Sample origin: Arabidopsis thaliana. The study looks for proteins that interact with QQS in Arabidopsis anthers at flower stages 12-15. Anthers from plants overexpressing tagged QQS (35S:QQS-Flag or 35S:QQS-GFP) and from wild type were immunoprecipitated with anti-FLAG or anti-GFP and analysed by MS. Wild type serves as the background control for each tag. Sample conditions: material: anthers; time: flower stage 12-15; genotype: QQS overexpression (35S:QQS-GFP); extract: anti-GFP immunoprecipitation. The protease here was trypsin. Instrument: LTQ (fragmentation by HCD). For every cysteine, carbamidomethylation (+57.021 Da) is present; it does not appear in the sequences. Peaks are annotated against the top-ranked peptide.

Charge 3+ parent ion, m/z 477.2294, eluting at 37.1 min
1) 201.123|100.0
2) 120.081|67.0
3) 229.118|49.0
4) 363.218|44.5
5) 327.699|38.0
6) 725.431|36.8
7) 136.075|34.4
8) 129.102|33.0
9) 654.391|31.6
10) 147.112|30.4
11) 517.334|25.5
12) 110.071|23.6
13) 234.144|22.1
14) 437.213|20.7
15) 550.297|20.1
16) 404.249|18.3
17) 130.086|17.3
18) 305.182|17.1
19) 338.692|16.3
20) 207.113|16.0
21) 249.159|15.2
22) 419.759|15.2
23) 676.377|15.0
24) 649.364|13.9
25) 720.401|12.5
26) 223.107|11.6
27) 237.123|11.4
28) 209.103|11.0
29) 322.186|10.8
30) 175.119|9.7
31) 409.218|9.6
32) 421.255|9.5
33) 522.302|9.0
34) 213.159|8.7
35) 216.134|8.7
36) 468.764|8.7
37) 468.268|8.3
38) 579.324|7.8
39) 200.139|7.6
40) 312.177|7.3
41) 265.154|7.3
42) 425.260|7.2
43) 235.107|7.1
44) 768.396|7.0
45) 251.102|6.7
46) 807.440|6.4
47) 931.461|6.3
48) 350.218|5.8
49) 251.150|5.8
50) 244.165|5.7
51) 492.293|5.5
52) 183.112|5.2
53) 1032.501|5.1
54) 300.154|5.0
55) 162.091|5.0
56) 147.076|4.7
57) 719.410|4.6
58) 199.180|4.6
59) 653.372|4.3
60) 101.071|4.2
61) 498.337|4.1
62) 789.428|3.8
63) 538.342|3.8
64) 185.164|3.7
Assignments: y(1) +R 175.119, y(2) +H 312.177, y(3) +I 425.260, y(4) +L 538.342, y(5) +D 653.372, y(6) +D 768.396, y(7) +Y 931.461, y(8) +T 1032.501, b(2) +FS 235.107, a(2) 207.113, Imm-H 110.071, Imm-F 120.081, Imm-Y 136.075
What it could be:
- FSYTYDDLIHR (prob. 0.99)
Modifications: none
Formula: C66H92N16O20
Calculated mass: 1428.6674 Da
Mass error: -0.7 ppm
Matched intensity: 20%
Bond coverage: 9 of 10
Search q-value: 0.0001